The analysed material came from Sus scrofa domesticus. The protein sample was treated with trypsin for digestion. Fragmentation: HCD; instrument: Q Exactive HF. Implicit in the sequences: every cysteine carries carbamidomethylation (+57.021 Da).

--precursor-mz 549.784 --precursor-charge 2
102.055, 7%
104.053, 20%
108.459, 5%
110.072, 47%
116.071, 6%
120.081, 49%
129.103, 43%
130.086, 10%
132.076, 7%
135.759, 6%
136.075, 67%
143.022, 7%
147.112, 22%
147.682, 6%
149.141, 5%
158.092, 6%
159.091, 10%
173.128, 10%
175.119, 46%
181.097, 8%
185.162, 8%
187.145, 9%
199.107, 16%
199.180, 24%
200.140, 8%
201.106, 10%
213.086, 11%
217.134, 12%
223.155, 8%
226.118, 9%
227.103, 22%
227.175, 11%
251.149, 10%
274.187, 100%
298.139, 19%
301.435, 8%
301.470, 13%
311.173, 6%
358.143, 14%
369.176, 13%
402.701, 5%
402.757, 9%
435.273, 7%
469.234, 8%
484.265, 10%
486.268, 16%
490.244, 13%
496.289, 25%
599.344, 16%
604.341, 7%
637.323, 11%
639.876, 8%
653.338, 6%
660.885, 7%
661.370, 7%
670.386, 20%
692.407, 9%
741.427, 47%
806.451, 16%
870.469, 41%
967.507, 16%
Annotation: y1 +R 175.12, y2 +V 274.19, y4 +PD 486.27, y5 +L 599.34, y6 +A 670.39, y7 +A 741.43, y8 +E 870.47, y9 +P 967.51, y9++ 484.27, b3 +MPE 358.14, y1-NH3 158.09, y4-NH3 469.23, a2 201.11, int. PEA 298.14, int. PEAA 369.18, E immonium 102.06, M immonium 104.05
Suggested sequence: MPEAALPDVR - near certain, 99%
Mods: none | Monoisotopic mass: 1097.5539 Da | Intensity explained: 40%